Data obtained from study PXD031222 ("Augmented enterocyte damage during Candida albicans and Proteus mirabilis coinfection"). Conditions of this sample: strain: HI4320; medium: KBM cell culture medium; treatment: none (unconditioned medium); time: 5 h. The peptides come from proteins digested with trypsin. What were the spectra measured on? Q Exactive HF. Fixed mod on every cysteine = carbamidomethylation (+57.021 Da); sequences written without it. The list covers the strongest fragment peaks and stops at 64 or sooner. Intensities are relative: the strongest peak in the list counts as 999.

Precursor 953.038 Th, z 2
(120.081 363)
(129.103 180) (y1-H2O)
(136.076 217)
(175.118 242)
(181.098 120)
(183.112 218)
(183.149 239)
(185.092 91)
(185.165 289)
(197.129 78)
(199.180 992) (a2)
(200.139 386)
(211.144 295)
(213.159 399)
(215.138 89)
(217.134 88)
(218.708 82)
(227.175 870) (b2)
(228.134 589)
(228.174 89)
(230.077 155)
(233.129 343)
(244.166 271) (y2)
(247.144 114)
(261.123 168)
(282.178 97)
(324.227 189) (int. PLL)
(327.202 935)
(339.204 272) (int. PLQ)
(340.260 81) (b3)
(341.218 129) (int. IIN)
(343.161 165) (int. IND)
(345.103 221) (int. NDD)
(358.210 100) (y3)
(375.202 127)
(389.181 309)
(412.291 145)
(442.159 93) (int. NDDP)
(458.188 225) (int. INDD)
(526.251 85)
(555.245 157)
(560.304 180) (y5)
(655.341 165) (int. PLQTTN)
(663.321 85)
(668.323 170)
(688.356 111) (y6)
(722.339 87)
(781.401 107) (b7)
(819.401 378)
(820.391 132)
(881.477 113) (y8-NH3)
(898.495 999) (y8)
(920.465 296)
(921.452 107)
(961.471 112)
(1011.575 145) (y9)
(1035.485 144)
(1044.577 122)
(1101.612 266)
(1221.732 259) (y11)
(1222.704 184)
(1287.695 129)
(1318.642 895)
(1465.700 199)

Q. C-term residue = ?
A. K (lysine).

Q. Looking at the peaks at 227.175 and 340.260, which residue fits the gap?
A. For a gap of 113.085, the match is leucine or isoleucine (L/I), with residue mass 113.084.

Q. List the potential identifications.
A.
* IIINDDPLLPLQTTNPK - near certain, 99%
Further peaks fit a co-eluting peptide: VLNIFPSVDTGVCAASVR, 2+, precursor 953.00. Ions: y1 at 175.118, b2 at 213.159, b3 at 327.202, y6 at 663.321, y9 at 920.465, y10 at 1035.485, y13 at 1318.642, y14 at 1465.700